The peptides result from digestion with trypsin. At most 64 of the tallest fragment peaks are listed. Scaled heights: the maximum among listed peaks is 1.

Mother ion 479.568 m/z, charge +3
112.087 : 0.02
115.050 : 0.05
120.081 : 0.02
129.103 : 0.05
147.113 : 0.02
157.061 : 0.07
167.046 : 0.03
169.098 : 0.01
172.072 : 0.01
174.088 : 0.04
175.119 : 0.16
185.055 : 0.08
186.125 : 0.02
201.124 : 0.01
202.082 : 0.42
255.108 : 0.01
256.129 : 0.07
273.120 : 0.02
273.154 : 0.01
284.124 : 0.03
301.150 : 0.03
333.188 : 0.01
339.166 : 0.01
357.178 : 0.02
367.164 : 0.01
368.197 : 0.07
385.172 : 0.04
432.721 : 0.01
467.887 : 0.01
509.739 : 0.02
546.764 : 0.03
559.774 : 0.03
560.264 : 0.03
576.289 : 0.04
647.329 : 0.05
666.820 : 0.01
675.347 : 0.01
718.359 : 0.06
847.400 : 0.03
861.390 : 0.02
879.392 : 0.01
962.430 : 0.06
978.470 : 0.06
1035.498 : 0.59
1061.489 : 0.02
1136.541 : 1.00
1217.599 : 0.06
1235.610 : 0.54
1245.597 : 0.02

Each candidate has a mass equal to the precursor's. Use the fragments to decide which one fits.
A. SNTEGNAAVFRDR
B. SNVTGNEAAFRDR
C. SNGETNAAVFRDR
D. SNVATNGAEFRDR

The peptide is SNVTGNEAAFRDR (B).

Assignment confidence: confident, 99%
Fragment matches: 112.087 (imm R-NH3) | 120.081 (imm F) | 172.072 (internal GN) | 174.088 (a2) | 175.119 (y1) | 185.055 (b2-NH3) | 201.124 (internal VT) | 202.082 (b2) | 273.120 (y2-NH3) | 273.154 (a3) | 284.124 (b3-NH3) | 301.150 (b3) | 368.197 (y6++) | 385.172 (b4-NH3) | 432.721 (y7++) | 509.739 (y9-NH3++) | 559.774 (y10-H2O++) | 560.264 (y10-NH3++) | 576.289 (y4-NH3) | 647.329 (y5-NH3) | 666.820 (y12-NH3++) | 718.359 (y6-NH3) | 847.400 (y7-NH3) | 978.470 (y8) | 1035.498 (y9) | 1136.541 (y10) | 1217.599 (y11-H2O) | 1235.610 (y11)